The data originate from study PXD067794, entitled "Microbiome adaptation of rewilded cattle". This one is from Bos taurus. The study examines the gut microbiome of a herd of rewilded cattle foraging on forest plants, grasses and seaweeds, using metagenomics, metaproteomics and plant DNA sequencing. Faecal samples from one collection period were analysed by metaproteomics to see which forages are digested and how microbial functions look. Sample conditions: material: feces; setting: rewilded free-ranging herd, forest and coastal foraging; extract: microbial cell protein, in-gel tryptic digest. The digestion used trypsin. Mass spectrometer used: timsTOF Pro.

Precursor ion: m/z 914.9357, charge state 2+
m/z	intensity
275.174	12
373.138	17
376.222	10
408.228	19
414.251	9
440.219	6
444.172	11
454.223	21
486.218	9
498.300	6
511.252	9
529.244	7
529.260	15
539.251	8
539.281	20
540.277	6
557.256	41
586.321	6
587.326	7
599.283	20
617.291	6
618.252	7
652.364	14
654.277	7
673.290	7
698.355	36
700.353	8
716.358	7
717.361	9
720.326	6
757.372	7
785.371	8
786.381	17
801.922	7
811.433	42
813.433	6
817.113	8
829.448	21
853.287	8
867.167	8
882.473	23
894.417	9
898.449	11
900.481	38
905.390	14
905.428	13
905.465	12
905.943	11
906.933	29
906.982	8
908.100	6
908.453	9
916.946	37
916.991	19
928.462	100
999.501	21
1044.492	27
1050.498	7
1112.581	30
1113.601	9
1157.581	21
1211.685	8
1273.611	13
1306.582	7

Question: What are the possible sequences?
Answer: GEADALN[Deamidated]LDGGYIYTAGK
Probability: 98%
Alternative assignments: none in contention

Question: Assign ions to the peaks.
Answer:
275.17	y3
373.14	b4
376.22	y4
440.22	internal-YIY
444.17	b5
529.26	a6
539.25	b6-H2O
539.28	y5
557.26	b6
652.36	y6
654.28	b7-H2O
757.37	a8
785.37	b8
786.38	y15^2
1044.49	y10
1157.58	y11